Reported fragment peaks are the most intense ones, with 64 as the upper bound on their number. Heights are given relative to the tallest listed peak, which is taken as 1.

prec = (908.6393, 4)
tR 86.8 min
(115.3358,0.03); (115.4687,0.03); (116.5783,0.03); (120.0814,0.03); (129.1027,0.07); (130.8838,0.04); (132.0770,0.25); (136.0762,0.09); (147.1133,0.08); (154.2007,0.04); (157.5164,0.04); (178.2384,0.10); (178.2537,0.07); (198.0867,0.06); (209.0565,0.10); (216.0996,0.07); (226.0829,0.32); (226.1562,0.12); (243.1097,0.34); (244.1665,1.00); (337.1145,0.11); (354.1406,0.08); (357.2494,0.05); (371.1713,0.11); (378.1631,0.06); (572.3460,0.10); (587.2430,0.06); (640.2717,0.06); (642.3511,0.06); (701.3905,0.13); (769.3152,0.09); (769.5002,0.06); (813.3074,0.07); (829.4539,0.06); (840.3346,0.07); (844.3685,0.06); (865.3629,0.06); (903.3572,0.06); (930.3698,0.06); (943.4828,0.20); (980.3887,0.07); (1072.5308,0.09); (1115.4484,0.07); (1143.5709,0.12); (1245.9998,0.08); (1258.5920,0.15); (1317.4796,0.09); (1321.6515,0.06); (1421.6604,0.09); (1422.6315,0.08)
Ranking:
* NQQC(cam)GLC(cam)GHYDNEKETEFYDAENQENTIPK | 0.90
Modifications: carbamidomethylation on C4 and carbamidomethylation on C7 | Molecular formula: C151H223N43O58S2 | Error: +0.5 ppm | Matched intensity: 62% | Bond coverage: 13 of 29 | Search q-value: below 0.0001 | Protein: Vitellogenin-6 (vit-6, P18948) | Protein positions: 1473-1502 | Residues whose order the peaks leave open: N1-Q2, C4-F18, N26-T27
Explained peaks:
y1 147.1133
y2 244.1665
y3 357.2494
y5 572.3460
y6 701.3905
y7 829.4539
y8 943.4828
y9 1072.5308
y10 1143.5709
y11 1258.5920
y12 1421.6604
b2 243.1097
b3 371.1713
y1-H2O 129.1027
y2-H2O 226.1562
b2-NH3 226.0829
b3-NH3 354.1406
int. NT-H2O 198.0867
int. NT 216.0996
immonium F 120.0814
immonium Y 136.0762

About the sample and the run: Organism(s): Caenorhabditis elegans. Sample details: material: whole body; genotype: wild type; treatment: Escherichia coli OP50 (control); time: 12 h post L4 (young adult); medium: peptone-free medium plates. Enzyme: trypsin. Recorded with HCD fragmentation (instrument: Orbitrap Fusion Lumos).